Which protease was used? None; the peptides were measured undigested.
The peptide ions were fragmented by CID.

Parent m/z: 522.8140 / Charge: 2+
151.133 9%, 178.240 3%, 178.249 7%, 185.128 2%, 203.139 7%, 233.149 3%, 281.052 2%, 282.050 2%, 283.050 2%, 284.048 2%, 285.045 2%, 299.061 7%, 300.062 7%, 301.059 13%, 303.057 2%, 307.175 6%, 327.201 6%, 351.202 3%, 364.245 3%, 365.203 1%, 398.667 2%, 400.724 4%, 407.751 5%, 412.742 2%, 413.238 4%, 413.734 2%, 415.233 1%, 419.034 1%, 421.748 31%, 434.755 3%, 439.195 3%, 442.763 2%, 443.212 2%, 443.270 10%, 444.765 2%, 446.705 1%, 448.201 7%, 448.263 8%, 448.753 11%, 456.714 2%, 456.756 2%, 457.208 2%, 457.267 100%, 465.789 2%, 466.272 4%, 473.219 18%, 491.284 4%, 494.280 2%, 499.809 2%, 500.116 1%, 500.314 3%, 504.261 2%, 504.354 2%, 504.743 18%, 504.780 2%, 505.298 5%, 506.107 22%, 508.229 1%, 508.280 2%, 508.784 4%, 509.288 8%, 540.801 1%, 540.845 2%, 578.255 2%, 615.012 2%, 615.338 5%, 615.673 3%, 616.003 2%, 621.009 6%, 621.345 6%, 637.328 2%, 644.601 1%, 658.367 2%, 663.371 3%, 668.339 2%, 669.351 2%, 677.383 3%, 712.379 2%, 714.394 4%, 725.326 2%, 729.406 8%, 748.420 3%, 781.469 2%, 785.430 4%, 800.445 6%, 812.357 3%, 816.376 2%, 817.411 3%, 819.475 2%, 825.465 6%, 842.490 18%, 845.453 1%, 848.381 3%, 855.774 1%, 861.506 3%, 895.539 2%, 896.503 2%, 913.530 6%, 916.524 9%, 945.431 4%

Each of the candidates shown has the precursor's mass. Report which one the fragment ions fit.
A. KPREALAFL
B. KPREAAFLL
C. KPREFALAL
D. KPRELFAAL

It's C: KPREFALAL. Count the b and y ions that match: 5 for A, 7 for B, 11 for C and 8 for D.

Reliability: confident
Explained peaks:
- y(2), 203.139
- y(6), 663.371
- y(7), 819.475
- y(8), 916.524
- b(5), 658.367
- b(6), 729.406
- b(6)^2+, 365.203
- b(7), 842.490
- b(7)^2+, 421.748
- b(8), 913.530
- b(8)^2+, 457.267
- y(2)-H2O, 185.128
- b(3)-H2O, 364.245
- b(6)-NH3, 712.379
- b(7)-NH3, 825.465
- b(7)-H2O^2+, 412.742
- b(7)-NH3^2+, 413.238
- b(8)-NH3, 896.503
- b(8)-H2O^2+, 448.263
- b(8)-NH3^2+, 448.753
- internal-PREFAL, 714.394
Probable co-eluting peptide: VPDEHFSTL, charge 2, m/z 522.75; its peaks: y(2) 233.149, b(5) 578.255, b(6) 725.326, b(7) 812.357, y(7) 848.381, y(8) 945.431